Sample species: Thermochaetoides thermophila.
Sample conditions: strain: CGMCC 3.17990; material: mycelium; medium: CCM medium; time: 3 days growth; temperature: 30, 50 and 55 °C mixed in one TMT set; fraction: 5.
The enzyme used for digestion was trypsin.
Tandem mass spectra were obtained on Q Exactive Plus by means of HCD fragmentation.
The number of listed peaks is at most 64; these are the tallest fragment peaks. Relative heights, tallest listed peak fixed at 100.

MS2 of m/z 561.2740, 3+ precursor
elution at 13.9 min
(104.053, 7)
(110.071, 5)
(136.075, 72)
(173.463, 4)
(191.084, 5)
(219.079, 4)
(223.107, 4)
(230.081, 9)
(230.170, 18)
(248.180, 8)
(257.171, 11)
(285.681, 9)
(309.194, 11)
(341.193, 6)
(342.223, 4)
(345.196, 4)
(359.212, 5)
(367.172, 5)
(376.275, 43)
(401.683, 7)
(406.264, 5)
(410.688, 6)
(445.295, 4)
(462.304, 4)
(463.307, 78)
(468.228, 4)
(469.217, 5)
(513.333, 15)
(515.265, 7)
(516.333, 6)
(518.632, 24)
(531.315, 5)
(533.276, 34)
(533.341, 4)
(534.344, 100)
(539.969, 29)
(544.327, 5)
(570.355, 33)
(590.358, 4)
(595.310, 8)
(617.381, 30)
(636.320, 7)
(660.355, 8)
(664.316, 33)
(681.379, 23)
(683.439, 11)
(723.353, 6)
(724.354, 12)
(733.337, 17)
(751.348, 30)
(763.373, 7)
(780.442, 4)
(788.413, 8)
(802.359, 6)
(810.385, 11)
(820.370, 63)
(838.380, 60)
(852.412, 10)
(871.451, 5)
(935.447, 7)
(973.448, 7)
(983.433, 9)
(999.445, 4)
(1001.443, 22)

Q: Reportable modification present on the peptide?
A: Yes. What should be reported: a TMT 6/10/11-plex tag on the N-terminus, oxidation on M8 and a TMT 6/10/11-plex tag on K11.

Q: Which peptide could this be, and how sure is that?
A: (tmt)-DTSMSSYM(ox)ASK(tmt)
Confidence in the match: 99%

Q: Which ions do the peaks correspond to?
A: y1 +K(tmt) = 376.275, y2 +S = 463.307, y3 +A = 534.344, y4 +M(ox) = 681.379, y4^2+ = 341.193, b1 +(tmt)-D = 345.196, b3 +TS = 533.276, b4 +M = 664.316, b5 +S = 751.348, b6 +S = 838.380, b7 +Y = 1001.443, y2-H2O = 445.295, y3-H2O = 516.333, y4-CH4SO = 617.381, y4-CH4SO^2+ = 309.194, y5-CH4SO = 780.442, b3-H2O = 515.265, b5-H2O = 733.337, b6-H2O = 820.370, b7-H2O = 983.433, a4 = 636.320, a5 = 723.353, a6 = 810.385, a7 = 973.448, int. SM-CO = 191.084, int. SM = 219.079, M immonium = 104.053, Y immonium = 136.075, tag ion = 230.170
Likely also present: (tmt)-M(ox)FAEQM(ox)IGHK(tmt), 3+, precursor 561.30. Ions: y2 = 513.333, y3 = 570.355, b3 = 595.310, y4 = 683.439, b4 = 724.354, b5 = 852.412, b6 = 999.445